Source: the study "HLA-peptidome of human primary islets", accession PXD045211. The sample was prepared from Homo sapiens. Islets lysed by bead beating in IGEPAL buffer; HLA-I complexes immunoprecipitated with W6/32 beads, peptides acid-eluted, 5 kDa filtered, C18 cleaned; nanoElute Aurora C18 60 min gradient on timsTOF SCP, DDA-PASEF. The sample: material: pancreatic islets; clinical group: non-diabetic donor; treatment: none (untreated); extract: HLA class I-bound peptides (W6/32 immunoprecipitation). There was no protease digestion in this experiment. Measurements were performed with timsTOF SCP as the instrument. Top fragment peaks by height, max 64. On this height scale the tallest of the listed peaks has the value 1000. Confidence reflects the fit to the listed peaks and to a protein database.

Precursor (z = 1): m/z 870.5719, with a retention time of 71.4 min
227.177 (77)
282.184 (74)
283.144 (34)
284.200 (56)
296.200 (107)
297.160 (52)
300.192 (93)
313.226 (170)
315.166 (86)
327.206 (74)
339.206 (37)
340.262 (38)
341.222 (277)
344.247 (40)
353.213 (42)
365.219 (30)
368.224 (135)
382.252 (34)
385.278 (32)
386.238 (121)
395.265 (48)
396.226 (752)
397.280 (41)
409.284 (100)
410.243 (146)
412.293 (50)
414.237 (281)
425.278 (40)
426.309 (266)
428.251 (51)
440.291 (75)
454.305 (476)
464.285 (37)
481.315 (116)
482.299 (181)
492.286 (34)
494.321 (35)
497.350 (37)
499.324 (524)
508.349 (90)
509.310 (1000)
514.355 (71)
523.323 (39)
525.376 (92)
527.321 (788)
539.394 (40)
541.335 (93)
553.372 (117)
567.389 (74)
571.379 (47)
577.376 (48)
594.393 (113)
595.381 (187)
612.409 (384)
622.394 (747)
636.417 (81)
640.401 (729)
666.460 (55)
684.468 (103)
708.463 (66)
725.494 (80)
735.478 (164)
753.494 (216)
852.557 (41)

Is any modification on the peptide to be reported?
The answer is no.

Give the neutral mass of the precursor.
It is 869.565 Da, since (m/z − 1.00728) × 1 gives that value.

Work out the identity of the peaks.
344.247 = y3 +LLV | 514.355 = y5 +GL | 571.379 = y6 +G | 684.468 = y7 +I | 300.192 = b3 +SVI | 414.237 = b5 +GG | 527.321 = b6 +L | 640.401 = b7 +L | 753.494 = b8 +L | 339.206 = b4-H2O | 396.226 = b5-H2O | 509.310 = b6-H2O | 622.394 = b7-H2O | 735.478 = b8-H2O | 386.238 = a5 | 499.324 = a6 | 612.409 = a7 | 725.494 = a8 | 852.557 = p-H2O | 227.177 = int(LL) | 284.200 = int(GLL) | 327.206 = int(VIGG) | 340.262 = int(LLL) | 341.222 = int(IGGL) | 397.280 = int(GLLL)

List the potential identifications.
SVIGGLLLV
ID confidence: high, 98%

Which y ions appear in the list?
y3, y5, y6 and y7.

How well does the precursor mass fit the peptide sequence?
theoretical_mz=870.5659; error=+6.9 ppm.

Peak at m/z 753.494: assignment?
For m/z 753.494, the assignment is b8: the first 8 residues (SVIGGLLL), charge 1+.

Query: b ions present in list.
b3, b5, b6, b7 and b8.